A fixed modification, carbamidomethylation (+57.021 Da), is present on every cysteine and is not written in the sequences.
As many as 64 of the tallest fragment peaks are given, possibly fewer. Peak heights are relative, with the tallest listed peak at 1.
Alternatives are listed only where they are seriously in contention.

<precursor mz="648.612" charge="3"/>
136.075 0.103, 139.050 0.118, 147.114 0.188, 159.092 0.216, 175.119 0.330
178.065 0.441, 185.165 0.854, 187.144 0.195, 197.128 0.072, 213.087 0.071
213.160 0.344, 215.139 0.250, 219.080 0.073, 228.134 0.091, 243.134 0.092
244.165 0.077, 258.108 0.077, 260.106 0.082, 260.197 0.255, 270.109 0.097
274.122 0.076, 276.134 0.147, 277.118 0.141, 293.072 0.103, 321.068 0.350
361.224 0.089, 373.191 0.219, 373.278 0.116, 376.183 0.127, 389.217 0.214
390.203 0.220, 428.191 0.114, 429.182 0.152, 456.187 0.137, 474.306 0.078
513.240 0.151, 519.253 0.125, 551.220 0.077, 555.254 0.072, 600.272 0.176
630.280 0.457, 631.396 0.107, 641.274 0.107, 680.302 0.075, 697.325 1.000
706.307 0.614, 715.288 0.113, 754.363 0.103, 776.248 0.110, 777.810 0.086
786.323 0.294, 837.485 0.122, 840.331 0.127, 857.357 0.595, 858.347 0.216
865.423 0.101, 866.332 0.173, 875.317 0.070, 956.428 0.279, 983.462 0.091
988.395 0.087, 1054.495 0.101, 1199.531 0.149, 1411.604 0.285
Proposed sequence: VLCCPDGWVCPSHNDK (99%)
Matched intensity: 63%
Bond coverage: 12 of 15
Protein: VWFC domain-containing protein (PSYICH_LOCUS4087, A0A9P0G5D0)
Position in protein: 207-222
Taxon: Psylliodes chrysocephalus
Precursor neutral mass: 1942.814 Da
Ion assignments:
m/z 147.114: y1
m/z 376.183: y3
m/z 513.240: y4
m/z 600.272: y5
m/z 697.325: y6
m/z 857.357: y7
m/z 429.182: y7++
m/z 956.428: y8
m/z 1199.531: y10
m/z 1411.604: y12
m/z 706.307: y12++
m/z 786.323: y13++
m/z 866.332: y14++
m/z 213.160: b2
m/z 373.191: b3
m/z 630.280: b5
m/z 988.395: b8
m/z 680.302: y6-NH3
m/z 840.331: y7-NH3
m/z 777.810: y13-NH3++
m/z 185.165: a2
m/z 213.087: internal PD
m/z 260.106: internal VC
m/z 270.109: internal PDG
m/z 274.122: internal LC
m/z 293.072: internal CC-CO
m/z 321.068: internal CC
m/z 456.187: internal PDGW
m/z 551.220: internal PSHND
m/z 555.254: internal PDGWV
m/z 715.288: internal PDGWVC
m/z 159.092: imm(W)

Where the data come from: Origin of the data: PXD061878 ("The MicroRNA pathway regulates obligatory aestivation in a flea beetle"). Sample origin: Psylliodes chrysocephalus. Recorded for this sample: material: whole body, adult females (pool of 4). Digestion protease: trypsin. Precursors were fragmented using HCD; instrument: Q Exactive.